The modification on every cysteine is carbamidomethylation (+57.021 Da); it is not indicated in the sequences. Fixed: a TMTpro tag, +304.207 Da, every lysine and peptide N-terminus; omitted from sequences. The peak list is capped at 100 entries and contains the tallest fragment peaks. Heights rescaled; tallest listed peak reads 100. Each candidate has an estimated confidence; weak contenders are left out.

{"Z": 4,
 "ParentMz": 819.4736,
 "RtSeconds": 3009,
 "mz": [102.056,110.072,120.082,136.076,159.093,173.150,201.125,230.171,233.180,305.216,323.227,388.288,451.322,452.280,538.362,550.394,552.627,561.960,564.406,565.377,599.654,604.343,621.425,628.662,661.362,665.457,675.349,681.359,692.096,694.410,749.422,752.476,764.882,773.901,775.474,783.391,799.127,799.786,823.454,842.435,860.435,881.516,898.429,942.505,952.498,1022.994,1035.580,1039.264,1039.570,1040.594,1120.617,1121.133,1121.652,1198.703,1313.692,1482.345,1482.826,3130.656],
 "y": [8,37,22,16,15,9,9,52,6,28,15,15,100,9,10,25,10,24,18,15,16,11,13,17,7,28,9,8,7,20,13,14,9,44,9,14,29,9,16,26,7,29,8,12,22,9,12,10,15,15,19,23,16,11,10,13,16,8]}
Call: FLEEEVRPLLKPYGNEMAVK (very high, 99%)
Modified residues: only the fixed ones; Chemical formula: C132[13C]21H247N29[15N]6O40S; Mass error: +1.1 ppm; Species: Mus musculus; Precursor neutral mass: 3273.865 Da; Residues the ladder does not order: V6-R7, P8-N15
Annotated peaks:
  451.322 y1
  550.394 y2
  621.425 y3
  752.476 y4
  881.516 y5
  452.280 b1
  565.377 b2
  694.410 b3
  823.454 b4
  952.498 b5
  604.343 b7++
  102.056 Imm-E
  120.082 Imm-F
  136.076 Imm-Y
  305.216 tag ion

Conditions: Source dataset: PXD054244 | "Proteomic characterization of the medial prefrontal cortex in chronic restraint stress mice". The sample derives from Mus musculus. Chronic restraint stress was used to model depression in mice, and proteins of the medial prefrontal cortex were compared between stressed and control mice by TMT-labelled quantitative proteomics. Differential proteins were analysed for functional enrichment, pointing to synaptic function, autophagy and Wnt2b/beta-catenin signalling. Conditions of this sample: material: medial prefrontal cortex. Proteolytic enzyme: trypsin. Analysis was carried out on Orbitrap Fusion Lumos.